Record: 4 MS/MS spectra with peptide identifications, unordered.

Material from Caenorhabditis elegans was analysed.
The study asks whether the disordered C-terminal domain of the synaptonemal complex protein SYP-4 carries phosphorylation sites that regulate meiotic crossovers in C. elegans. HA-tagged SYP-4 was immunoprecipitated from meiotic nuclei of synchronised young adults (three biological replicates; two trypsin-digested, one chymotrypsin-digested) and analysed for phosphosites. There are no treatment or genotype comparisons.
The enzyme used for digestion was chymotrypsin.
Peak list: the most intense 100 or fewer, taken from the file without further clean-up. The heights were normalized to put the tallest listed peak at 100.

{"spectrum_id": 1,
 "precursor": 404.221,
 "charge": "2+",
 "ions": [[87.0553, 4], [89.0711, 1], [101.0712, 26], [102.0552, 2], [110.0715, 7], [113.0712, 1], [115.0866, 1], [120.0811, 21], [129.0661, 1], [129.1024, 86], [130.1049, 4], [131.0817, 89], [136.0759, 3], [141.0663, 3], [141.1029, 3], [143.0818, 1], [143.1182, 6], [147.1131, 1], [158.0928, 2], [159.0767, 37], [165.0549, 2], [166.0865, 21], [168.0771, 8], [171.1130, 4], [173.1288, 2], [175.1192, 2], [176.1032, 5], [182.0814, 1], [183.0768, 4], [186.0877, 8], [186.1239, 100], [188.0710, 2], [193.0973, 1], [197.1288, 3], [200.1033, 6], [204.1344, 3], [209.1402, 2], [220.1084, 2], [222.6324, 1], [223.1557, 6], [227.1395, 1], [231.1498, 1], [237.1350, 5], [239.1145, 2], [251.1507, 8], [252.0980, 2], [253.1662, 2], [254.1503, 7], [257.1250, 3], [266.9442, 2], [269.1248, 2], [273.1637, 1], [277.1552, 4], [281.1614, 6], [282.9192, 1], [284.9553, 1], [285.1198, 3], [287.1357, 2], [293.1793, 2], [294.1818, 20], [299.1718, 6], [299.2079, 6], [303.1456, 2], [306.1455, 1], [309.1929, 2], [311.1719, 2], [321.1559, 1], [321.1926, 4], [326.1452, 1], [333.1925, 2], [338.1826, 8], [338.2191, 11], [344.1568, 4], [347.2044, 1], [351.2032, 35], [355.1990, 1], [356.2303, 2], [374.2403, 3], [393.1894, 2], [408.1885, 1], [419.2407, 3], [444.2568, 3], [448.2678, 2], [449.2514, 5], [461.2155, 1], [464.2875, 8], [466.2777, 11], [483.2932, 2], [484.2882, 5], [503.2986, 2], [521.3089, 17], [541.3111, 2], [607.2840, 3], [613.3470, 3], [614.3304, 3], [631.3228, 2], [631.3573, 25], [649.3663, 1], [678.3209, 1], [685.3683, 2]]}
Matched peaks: 166.0865: y1 +F | 294.1818: y2 +K | 351.2032: y3 +G | 464.2875: y4 +L | 521.3089: y5 +G | 649.3663: y6 +Q | 159.0767: b2 +SA | 287.1357: b3 +Q | 344.1568: b4 +G | 277.1552: y2-NH3 | 333.1925: y3-H2O | 141.0663: b2-H2O | 269.1248: b3-H2O | 326.1452: b4-H2O | 131.0817: a2 | 257.1250: AQG internal | 299.1718: QGL internal | 299.2079: LGK internal | 356.2303: GLGK internal | 101.0712: Q immonium | 120.0811: F immonium
ID: SAQGLGKF (confidence 99%)
Calculated mass: 806.4287 Da

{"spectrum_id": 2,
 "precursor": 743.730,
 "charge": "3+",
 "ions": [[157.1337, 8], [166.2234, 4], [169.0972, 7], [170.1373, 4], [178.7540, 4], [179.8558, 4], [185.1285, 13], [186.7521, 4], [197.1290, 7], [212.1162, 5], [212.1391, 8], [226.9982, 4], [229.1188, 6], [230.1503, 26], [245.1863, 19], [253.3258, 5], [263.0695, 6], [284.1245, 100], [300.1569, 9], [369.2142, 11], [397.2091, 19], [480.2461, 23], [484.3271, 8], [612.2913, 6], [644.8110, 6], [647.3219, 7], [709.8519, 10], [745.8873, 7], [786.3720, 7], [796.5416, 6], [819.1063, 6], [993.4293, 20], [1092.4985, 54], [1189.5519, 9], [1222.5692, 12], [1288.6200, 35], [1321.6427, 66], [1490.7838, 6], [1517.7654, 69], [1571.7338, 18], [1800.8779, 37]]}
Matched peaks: 245.1863: y2 +LL | 230.1503: b2 +TK | 1222.5692: b11 | 1321.6427: b12 +V | 709.8519: b13++ +P | 1517.7654: b14 +V | 1800.8779: b17 +PAD | 212.1391: b2-H2O | 284.1245: PAD internal | 300.1569: ADI internal | 397.2091: PADI internal | 480.2461: PVPAD internal
ID: TKPATEEAHEQVPVPADIALL (confidence 90%)
Calculated mass: 2228.1689 Da

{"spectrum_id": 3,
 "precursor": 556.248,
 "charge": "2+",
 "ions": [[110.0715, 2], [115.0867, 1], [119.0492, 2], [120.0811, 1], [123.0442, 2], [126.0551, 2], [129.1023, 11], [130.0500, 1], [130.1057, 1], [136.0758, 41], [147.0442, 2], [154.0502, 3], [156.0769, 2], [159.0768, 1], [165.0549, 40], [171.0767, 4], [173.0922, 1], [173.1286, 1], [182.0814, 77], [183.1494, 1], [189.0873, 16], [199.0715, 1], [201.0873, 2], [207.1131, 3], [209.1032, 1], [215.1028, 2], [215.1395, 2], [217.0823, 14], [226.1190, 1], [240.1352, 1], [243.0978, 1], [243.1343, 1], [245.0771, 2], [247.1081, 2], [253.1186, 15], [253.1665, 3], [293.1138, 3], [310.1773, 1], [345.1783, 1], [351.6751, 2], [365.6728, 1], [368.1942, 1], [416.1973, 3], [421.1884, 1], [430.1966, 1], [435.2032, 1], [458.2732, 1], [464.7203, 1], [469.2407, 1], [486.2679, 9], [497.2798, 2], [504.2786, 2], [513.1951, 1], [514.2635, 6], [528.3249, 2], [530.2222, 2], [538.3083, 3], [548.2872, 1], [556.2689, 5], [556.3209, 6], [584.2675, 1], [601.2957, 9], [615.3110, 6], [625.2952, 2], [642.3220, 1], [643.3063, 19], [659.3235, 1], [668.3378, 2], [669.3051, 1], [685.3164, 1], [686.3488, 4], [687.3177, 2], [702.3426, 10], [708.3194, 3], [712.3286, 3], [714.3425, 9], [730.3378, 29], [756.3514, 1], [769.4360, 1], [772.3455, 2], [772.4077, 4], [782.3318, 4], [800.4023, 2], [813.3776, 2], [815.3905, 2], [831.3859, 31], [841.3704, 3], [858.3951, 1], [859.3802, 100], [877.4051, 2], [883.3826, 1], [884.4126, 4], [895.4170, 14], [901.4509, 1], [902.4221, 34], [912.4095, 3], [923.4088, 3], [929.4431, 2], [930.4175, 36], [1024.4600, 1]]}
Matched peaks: 182.0814: y1 +Y | 253.1186: y2 +A | 782.3318: y6 | 895.4170: y7 +L | 1024.4600: y8 +E | 217.0823: b2 +SE | 486.2679: b4 +LR | 601.2957: b5 +D | 730.3378: b6 +E | 365.6728: b6++ | 859.3802: b7 +E | 430.1966: b7++ | 930.4175: b8 +A | 877.4051: y7-H2O | 199.0715: b2-H2O | 469.2407: b4-NH3 | 584.2675: b5-NH3 | 712.3286: b6-H2O | 841.3704: b7-H2O | 421.1884: b7-H2O++ | 912.4095: b8-H2O | 189.0873: a2 | 458.2732: a4 | 702.3426: a6 | 831.3859: a7 | 902.4221: a8 | 173.0922: EA-CO internal | 201.0873: EA internal | 215.1395: EL-CO internal | 243.1343: EL internal | 245.0771: DE internal | 514.2635: ELRD internal | 530.2222: RDEE internal | 136.0758: Y immonium
ID: SELRDEEAY (confidence 99%)
Calculated mass: 1110.4829 Da

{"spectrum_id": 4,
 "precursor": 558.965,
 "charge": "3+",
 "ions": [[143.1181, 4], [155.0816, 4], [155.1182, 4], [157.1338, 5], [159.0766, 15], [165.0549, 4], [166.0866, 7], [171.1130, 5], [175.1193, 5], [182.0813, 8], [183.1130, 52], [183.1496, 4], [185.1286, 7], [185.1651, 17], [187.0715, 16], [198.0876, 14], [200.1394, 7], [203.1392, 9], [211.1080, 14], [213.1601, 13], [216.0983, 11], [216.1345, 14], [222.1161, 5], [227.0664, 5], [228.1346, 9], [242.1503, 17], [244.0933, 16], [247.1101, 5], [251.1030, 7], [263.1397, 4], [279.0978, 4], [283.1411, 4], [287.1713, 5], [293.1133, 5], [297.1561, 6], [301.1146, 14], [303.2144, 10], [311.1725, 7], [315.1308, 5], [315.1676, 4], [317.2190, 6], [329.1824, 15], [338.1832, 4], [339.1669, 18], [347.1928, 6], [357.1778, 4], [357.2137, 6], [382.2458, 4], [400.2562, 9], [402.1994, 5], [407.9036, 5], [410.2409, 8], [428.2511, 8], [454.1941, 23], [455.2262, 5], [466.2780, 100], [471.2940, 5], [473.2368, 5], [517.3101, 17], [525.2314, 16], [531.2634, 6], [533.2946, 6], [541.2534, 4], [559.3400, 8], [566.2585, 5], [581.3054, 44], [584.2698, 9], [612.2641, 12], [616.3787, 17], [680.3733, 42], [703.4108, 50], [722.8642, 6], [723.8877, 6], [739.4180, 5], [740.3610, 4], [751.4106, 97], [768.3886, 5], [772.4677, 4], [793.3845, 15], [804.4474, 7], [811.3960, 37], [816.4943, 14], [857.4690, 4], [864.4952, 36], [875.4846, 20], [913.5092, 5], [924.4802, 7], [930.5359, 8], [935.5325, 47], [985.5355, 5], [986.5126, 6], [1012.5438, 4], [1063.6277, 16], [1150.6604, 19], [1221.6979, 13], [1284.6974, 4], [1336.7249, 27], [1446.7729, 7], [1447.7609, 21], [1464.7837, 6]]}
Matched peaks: 182.0813: y1 +Y | 338.1832: y2 +R | 466.2780: y3 +K | 581.3054: y4 +D | 680.3733: y5 +V | 751.4106: y6 +A | 864.4952: y7 +I | 935.5325: y8 +A | 1063.6277: y9 +K | 1150.6604: y10 +S | 1221.6979: y11 +A | 1336.7249: y12 +D | 1464.7837: y13 +Q | 211.1080: b2 +[Gln->pyro-Glu]-QV | 339.1669: b3 +Q | 454.1941: b4 +D | 525.2314: b5 +A | 612.2641: b6 +S | 740.3610: b7 +K | 811.3960: b8 +A | 924.4802: b9 +I | 1446.7729: y13-H2O | 1447.7609: y13-NH3 | 723.8877: y13-H2O++ | 793.3845: b8-H2O | 183.1130: a2 | 311.1725: a3 | 584.2698: a6 | 143.1181: AV-CO internal | 157.1338: AI-CO internal | 159.0766: AS internal | 171.1130: AV internal | 185.1286: AI internal | 187.0715: DA internal | 200.1394: KA internal | 216.0983: QD-CO internal | 216.1345: SK internal | 228.1346: VQ internal | 244.0933: QD internal | 287.1713: ASK internal | 315.1308: QDA internal | 400.2562: SKAI internal | 402.1994: DASK internal
ID: [Gln->pyro-Glu]-QVQDASKAIAVDKRY (confidence 99%)
Calculated mass: 1673.8737 Da